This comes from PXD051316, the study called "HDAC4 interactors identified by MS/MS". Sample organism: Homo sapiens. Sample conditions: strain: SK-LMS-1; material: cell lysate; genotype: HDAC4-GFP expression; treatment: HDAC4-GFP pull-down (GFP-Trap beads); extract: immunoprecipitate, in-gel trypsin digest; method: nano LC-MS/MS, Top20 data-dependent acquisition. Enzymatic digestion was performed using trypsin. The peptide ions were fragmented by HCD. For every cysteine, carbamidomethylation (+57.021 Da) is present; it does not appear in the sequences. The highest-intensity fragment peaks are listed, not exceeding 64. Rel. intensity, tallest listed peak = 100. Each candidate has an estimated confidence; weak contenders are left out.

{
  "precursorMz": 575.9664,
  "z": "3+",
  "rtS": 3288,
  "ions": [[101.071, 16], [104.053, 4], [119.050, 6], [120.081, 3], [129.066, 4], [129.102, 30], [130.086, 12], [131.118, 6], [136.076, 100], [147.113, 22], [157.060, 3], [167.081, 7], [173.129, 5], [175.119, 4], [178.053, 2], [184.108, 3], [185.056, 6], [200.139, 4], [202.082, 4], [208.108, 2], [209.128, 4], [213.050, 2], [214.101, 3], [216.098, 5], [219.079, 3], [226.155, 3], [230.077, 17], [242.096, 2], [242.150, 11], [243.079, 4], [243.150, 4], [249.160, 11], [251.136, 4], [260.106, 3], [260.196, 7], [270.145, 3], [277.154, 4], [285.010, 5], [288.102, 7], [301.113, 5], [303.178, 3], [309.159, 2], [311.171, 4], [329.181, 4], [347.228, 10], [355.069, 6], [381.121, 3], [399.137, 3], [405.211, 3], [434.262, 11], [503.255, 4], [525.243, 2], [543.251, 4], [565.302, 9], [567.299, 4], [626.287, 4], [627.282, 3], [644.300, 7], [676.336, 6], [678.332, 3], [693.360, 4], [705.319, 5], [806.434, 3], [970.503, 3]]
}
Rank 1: DNAKNTLYLQMSSLK
Match confidence: very strong
Alternative assignments: n/a
Modifications: none
Elemental formula: C74H124N20O25S
Precursor error: +0.4 ppm
Bonds covered: 10 of 14
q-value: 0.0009
Identified fragments:
  101.071 imm Q
  104.053 imm M
  129.102 y1-H2O+
  130.086 y1-NH3+
  136.076 imm Y
  147.113 y1+
  200.139 internal AK
  202.082 a2+
  213.050 b2-NH3+
  216.098 internal NT
  219.079 internal MS
  230.077 b2+
  242.150 internal LQ
  249.160 internal LY-CO
  260.106 internal QM
  260.196 y2+
  277.154 internal LY
  301.113 b3+
  311.171 internal NTL-H2O
  329.181 internal NTL
  347.228 y3+
  405.211 internal YLQ
  434.262 y4+
  525.243 b5-H2O+
  543.251 b5+
  565.302 y5+
  626.287 b6-H2O+
  644.300 b6+
  676.336 y6-NH3+
  693.360 y6+